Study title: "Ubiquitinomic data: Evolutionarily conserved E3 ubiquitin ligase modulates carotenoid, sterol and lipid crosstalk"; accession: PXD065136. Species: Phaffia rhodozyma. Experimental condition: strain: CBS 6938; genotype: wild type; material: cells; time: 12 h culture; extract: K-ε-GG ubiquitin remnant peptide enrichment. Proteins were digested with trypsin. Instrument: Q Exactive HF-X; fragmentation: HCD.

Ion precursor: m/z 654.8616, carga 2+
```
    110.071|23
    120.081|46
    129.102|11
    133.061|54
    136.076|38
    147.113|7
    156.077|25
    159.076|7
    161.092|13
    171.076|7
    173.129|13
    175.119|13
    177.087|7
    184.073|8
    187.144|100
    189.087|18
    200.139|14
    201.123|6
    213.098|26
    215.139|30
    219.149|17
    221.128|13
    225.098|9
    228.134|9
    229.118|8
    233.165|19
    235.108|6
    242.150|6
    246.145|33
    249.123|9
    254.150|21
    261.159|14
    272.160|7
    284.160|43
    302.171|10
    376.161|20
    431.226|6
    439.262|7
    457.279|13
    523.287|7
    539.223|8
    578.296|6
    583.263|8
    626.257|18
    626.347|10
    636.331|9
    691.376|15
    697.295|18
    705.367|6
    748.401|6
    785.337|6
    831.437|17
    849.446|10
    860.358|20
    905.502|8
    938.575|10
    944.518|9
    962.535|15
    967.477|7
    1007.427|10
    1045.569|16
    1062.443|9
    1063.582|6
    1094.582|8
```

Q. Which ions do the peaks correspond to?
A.
133.061: y1+
246.145: y2+
1094.582: y9+
215.139: b2+
457.279: b3+
905.502: b7+
962.535: b8+
1063.582: b9+
228.134: y2-H2O+
229.118: y2-NH3+
439.262: b3-H2O+
944.518: b8-H2O+
1045.569: b9-H2O+
523.287: b9-H2O++
187.144: a2+
254.150: int LGT-H2O
272.160: int LGT
431.226: int K[+114.0429]TS
578.296: int K[+114.0429]TSF
120.081: imm F

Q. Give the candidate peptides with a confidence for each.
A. TIK[+114.0429]TSFLGTLN
ID confidence: 99%

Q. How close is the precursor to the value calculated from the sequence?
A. Error in ppm: +0.1 (calculated m/z 654.8615).

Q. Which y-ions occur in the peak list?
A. y1, y2 and y9.

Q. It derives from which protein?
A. UDP-glucuronate decarboxylase (A0A0F7SHV6), residues 175 to 185.

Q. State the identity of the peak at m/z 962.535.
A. Peak m/z 962.535 -> b8+: the first 8 residues (TIKTSFLG), charge 1+.